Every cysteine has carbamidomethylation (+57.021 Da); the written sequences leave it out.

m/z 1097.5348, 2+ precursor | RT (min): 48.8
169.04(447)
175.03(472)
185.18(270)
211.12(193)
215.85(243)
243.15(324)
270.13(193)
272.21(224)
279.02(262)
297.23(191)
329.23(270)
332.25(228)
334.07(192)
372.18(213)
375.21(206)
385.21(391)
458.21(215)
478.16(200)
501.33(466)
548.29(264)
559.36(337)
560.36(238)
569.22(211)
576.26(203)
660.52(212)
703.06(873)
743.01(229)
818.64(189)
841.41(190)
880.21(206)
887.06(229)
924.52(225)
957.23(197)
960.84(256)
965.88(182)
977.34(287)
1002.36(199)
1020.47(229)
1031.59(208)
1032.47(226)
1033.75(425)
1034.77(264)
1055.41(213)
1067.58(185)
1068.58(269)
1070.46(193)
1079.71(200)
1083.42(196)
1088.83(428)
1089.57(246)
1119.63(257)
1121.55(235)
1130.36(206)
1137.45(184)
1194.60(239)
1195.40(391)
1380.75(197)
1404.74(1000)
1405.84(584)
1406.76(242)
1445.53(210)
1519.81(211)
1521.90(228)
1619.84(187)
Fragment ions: y12 at 1404.74; y12 2+ at 703.06; y12 13C at 1405.84; y1 at 175.03; y3 at 501.33; parent-H2O 2+ at 1088.83; b2 at 243.15; a5 at 548.29; y10 at 1194.60; b3-H2O at 372.18; y13 at 1519.81; y9 2+ at 569.22; b5 at 576.26; y9 at 1137.45
Hits:
#1 ELFGEVDPLGGQAHKDYYR: very strong, 99%
Chemical formula: C99H144N26O31; Calculated monoisotopic mass: 2193.0491 Da; Bond coverage: 8 of 18; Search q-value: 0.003; Protein: Uncharacterized protein (30M24.380, Q586P5); Location: 79-97; Taxon: Trypanosoma brucei; Precursor neutral mass: 2193.055 Da

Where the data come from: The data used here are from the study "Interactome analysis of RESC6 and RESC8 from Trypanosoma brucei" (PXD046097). Taxonomy: Trypanosoma brucei. The study asks how the organizer protein RESC14 shapes protein interactions within the RNA editing substrate binding complex in Trypanosoma brucei mitochondria. RESC6 and RESC8 were TurboID-tagged in a RESC14 RNAi background, biotinylated mitochondrial proteins were pulled down with streptavidin, and the parental 29-13 cells served as the negative control. Recorded for this sample: strain: procyclic form 29-13; material: mitochondrial extract; extract: streptavidin pulldown of biotinylated proteins; genotype: RESC6-TurboID, RESC14 RNAi. The peptides result from digestion with trypsin. These are HCD spectra acquired on Orbitrap Fusion Lumos. Fragment masses are of low resolution, good to about 0.5 m/z.